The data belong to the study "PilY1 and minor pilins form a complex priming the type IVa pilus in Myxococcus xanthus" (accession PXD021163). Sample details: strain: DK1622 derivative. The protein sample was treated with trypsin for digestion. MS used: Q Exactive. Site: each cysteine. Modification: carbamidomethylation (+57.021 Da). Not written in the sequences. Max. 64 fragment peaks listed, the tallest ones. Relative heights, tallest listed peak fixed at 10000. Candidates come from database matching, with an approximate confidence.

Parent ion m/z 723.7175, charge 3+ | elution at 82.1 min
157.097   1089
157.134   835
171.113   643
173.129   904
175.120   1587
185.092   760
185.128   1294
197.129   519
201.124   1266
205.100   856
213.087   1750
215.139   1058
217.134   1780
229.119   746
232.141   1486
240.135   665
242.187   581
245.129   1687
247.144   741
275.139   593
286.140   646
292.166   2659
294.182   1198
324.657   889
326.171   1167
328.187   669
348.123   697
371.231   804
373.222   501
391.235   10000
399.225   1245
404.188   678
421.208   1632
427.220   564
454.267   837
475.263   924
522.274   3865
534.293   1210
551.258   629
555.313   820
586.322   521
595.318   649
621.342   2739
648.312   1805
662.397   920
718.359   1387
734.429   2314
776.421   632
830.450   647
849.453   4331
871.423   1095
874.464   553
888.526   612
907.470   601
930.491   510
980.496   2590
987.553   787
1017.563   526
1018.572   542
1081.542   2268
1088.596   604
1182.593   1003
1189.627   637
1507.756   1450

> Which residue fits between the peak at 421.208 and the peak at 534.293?
The match is leucine or isoleucine (L/I): gap 113.085, residue mass 113.084.

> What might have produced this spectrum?
YKELKPDLTTMDIVMPFK (almost certain, 99%)

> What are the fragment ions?
ion	m/z
y2	294.18
y3	391.24
y4	522.27
y5	621.34
y6	734.43
y7	849.45
y8	980.50
y9	1081.54
y10	1182.59
y13	1507.76
b2	292.17
b3	421.21
b4	534.29
b7	874.46
b8	987.55
b9	1088.60
b12²⁺	718.36
y3-H2O	373.22
y16-H2O²⁺	930.49
b2-NH3	275.14
b10-H2O²⁺	586.32
internal-PD-CO	185.09
internal-LT-H2O	197.13
internal-DL-CO	201.12
internal-PD	213.09
internal-LT	215.14
internal-PF-CO	217.13
internal-DL	229.12
internal-LK	242.19
internal-PF	245.13
internal-PDL	326.17
internal-DIV	328.19
internal-TMD	348.12
internal-KEL	371.23
internal-PDLT	427.22
internal-LKPD	454.27

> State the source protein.
Fibril biogenesis regulator DifD (difD, Q1CXR3), residues 43 to 60.

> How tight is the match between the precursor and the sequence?
From the calculated m/z, 723.7160, an error of +2.1 ppm follows.

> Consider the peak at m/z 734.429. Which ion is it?
m/z 734.429 is due to y6, that is, the last 6 residues (IVMPFK), charge 1+.